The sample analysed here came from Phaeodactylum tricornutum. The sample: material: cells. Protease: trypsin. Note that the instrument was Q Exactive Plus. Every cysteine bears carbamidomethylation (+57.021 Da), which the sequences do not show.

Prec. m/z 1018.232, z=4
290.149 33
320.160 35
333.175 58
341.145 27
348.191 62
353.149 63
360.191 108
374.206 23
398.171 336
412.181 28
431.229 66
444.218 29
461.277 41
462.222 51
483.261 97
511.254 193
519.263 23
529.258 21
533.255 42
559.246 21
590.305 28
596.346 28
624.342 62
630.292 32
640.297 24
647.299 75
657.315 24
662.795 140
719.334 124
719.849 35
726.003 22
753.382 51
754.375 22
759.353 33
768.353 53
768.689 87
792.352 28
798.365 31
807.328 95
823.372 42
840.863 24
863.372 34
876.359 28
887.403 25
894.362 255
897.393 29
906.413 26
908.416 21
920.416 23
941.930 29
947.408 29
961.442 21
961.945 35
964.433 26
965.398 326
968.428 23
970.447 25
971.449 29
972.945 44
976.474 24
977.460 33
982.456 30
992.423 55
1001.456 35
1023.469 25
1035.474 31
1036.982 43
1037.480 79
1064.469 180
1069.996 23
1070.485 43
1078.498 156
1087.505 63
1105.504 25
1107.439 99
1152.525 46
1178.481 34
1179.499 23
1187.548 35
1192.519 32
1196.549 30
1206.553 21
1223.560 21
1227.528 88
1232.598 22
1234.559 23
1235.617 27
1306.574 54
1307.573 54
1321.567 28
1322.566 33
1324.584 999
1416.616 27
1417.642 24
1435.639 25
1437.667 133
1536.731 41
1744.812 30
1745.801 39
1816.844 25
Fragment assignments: y3+ +DAK 333.175 | y4+ +E 462.222 | y5+ +A 533.255 | y6+ +N 647.299 | y7+ +C 807.328 | y8+ +S 894.362 | y9+ +A 965.398 | y10+ +V 1064.469 | y11+ +Y 1227.528 | y12+ +P 1324.584 | y12++ 662.795 | y13+ +L 1437.667 | y13++ 719.334 | y14+ +V 1536.731 | y37++++ 977.460 | b3+ +YAY 398.171 | b4+ +I 511.254 | b5+ +I 624.342 | b6+ +E 753.382 | b8+ +ND 982.456 | b12+ 1416.616 | b15+ +KAE 1744.812 | b16++ +A 908.416 | b17++ +E 972.945 | b18++ +G 1001.456 | b19++ +A 1036.982 | b20++ +T 1087.505 | b22++ +FA 1196.549 | y8-H2O+ 876.359 | y12-H2O+ 1306.574 | b8-H2O+ 964.433 | b20-H2O++ 1078.498 | b21-NH3++ 1152.525 | b22-H2O++ 1187.548 | b23-NH3++ 1223.560 | a4+ 483.261 | a5+ 596.346 | int FAA 290.149 | int ATF 320.160 | int AYI 348.191 | int PYV 360.191 | int LPY 374.206 | int PYVA 431.229 | int AYII 461.277 | b19++ isotope 1037.480 | y12-H2O+ isotope 1307.573 | b15+ isotope 1745.801
First choice: YAYIIENDGFTEKAEAEGATFAAAVLPYVASCNAEDAK
ID confidence: 99%
Modified residues: only the fixed ones
Elemental formula: C181H269N43O62S
Calculated monoisotopic mass: 4068.8939 Da
Organism: Phaeodactylum tricornutum
Precursor neutral mass: 4068.899 Da
Stretches of unproven order: A2-Y3, N7-D8, G9-E12, K13-E15, F21-A22, D36-K38